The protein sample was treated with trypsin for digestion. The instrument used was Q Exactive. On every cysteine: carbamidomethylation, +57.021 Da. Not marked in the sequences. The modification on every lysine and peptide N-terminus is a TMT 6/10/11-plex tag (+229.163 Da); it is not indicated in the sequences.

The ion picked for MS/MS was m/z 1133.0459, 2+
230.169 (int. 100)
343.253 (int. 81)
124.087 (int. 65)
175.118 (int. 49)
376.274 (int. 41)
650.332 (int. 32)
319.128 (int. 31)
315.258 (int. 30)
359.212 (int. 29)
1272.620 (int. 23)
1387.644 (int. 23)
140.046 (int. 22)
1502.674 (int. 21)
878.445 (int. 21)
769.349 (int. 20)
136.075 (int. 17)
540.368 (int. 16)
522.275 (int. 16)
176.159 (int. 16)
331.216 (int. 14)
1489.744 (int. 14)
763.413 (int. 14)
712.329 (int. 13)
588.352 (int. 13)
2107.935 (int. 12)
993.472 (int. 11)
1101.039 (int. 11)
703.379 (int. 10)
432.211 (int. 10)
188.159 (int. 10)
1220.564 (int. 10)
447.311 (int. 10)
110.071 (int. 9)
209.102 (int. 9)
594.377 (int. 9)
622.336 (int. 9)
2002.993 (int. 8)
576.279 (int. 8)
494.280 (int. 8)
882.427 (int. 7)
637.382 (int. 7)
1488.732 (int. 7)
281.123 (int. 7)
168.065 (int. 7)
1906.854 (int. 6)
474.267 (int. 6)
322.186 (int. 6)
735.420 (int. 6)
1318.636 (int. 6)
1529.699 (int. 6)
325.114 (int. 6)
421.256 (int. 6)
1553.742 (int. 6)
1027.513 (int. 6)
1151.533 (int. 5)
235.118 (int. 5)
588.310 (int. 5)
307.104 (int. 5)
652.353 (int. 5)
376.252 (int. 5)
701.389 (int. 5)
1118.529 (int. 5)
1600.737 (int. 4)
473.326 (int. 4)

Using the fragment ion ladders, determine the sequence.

Precursor record: m/z 1133.0459 | charge 2+ | neutral mass 2264.077 Da.

y-ion series, C-terminus onward, starting at 19.018 (water plus a proton):
y1 175.118: +156.100 = R
y 474.267: +299.149 = a gap that fits L/I + W (order open)
y 588.310: +114.043 = N
y 701.389: +113.079 = L/I
y 1027.513: +326.124 = perhaps Y + Y
y 1272.620: +245.107 = an unresolved gap
y 1387.644: +115.024 = D
y 1502.674: +115.030 = perhaps D
From the end of the y ladder to the whole peptide (MH+): 762.41 = an unresolved gap

We read the b series from the N-terminus, starting from a proton (1.007):
b1 359.212: +358.205 = E with the terminal +229.16
b2 522.275: +163.063 = Y
b3 650.332: +128.057 = Q
b4 763.413: +113.081 = L/I
b5 878.445: +115.032 = perhaps D
b6 993.472: +115.027 = D
b8 1151.533: +158.061 = a gap that fits A + S, or G + T (order open)

Across the two ladders, b 1151.533 to the complement of y 1027.513: 87.05 = S

The steps fix EYQL<115.032>D<158.061>S<326.124>LN<299.149>R, where a mass stands for residues that they leave open. L = Leu or Ile.

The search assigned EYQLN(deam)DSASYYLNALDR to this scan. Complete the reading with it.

N(deam) weighs 115.027, for the gap of 115.032.
SA weighs 158.069, for the gap of 158.061.
YY weighs 326.127, for the gap of 326.124.
ALD weighs 299.148, for the gap of 299.149.
Calculated mass 2264.080 Da; observed 2264.077 Da.

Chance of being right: 99%
Assignments: immonium Y at 136.075, y1 at 175.118, intact tag at 230.169, a1 at 331.216, b1 at 359.212, y4 at 474.267, a2 at 494.280, b2 at 522.275, y5 at 588.310, a3 at 622.336, b3 at 650.332, y6 at 701.389, a4 at 735.420, b4 at 763.413, b5 at 878.445, b6 at 993.472, y8 at 1027.513, b8 at 1151.533, b9-H2O at 1220.564, y11 at 1272.620, y12 at 1387.644, y13 at 1502.674, y16 at 1906.854